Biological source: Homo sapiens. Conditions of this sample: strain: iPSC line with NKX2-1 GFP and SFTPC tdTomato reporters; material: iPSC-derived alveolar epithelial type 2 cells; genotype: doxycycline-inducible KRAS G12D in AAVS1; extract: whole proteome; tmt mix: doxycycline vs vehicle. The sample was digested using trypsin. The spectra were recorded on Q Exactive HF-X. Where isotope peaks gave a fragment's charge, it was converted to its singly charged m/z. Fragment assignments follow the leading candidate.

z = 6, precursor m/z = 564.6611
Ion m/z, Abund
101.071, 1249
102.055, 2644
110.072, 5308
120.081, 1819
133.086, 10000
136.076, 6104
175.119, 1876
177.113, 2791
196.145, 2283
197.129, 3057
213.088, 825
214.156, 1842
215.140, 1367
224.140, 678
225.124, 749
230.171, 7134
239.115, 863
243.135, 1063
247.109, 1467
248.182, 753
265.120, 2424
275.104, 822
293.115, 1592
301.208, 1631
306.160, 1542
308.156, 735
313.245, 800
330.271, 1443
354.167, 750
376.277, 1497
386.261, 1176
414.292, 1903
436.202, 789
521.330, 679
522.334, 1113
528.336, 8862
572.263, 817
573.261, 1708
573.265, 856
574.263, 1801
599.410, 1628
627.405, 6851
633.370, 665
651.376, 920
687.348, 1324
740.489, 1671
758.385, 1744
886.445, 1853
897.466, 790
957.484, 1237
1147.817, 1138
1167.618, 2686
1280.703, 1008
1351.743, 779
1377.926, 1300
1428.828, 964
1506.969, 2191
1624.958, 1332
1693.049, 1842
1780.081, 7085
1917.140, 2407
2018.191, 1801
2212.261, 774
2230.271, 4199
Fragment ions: imm(E) 102.055, imm(H) 110.072, whole tag 230.171, b1 301.208, y1 376.277, b2 414.292, b3 528.336, a4 599.410, b4 627.405, b5 740.489, y4 1147.817, y6 1377.926, y7 1506.969, y8 1693.049, y9 1780.081, y10 1917.140, y11 2018.191, y13-H2O 2212.261, y13 2230.271
Candidates, best first: {"(tmt)-AINVLLEGNPDTHSWEMVGK(tmt)K(tmt)K(tmt)": "99%"}
Molecular formula: C141[13C]16H256N34[15N]4O41S
Monoisotopic mass: 3381.9254 Da
Taxon: Homo sapiens